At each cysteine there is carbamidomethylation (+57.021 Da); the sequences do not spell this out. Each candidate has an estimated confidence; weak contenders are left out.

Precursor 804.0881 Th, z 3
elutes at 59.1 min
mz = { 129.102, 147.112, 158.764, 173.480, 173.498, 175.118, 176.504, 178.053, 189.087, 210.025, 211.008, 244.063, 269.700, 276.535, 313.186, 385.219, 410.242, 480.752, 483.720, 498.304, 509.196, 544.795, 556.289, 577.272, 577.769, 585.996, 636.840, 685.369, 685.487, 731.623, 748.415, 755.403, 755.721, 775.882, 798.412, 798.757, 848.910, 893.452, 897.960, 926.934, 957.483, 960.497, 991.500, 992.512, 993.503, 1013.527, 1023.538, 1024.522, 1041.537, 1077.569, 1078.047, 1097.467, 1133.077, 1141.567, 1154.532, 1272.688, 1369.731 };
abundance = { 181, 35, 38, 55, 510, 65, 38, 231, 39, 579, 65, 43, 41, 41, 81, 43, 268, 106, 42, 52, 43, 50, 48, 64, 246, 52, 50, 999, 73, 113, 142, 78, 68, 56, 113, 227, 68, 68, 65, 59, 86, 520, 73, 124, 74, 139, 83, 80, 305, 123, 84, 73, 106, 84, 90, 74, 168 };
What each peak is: y_1 +R 175.118 | y_6 748.415 | y_8 +PD 960.497 | y_8^2+ 480.752 | y_9^2+ +K 544.795 | y_11 +PS 1272.688 | y_11^2+ 636.840 | y_12 +P 1369.731 | y_12^2+ 685.369 | y_18^2+ 1013.527 | y_19^2+ +Q 1077.569 | y_20^2+ +Q 1141.567 | b_3 +KQQ 385.219 | b_4 +L 498.304 | b_6 +QE 755.403 | b_9 +QSA 1041.537 | y_20-17^2+ 1133.077 | b_9-18 1023.538 | b_9-17 1024.522 | p-17^3+ 798.412 | internal-PSK 313.186 | internal-PPSK 410.242
Possible peptides:
1. KQQLQEQSAPPSKPDGQLQFR - 99%
Theoretical neutral mass: 2409.2401 Da
Error: +1.0 ppm
Intensity explained: 50%
Backbone bonds with an ion: 11 of 20
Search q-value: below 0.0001
From protein: Nucleobindin-1 (Nucb1, Q02819)
Species: Mus musculus
Neutral mass: 2409.242 Da
Order not fixed by the main ion series: Q5-E6, Q7-A9, P11-S12, P14-D15, G16-F20

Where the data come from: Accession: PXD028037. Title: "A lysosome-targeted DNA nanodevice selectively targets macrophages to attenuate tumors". This sample is of Mus musculus origin. Cells lysed in 4% sodium deoxycholate, reduced with DTT, alkylated with iodoacetamide, trypsin digested overnight, SDC removed by TFA precipitation, desalted on Oasis HLB µElution plate; LC-MS/MS on Orbitrap Fusion Lumos. Digestion was done with trypsin. Recorded with HCD fragmentation (instrument: Orbitrap Fusion Lumos).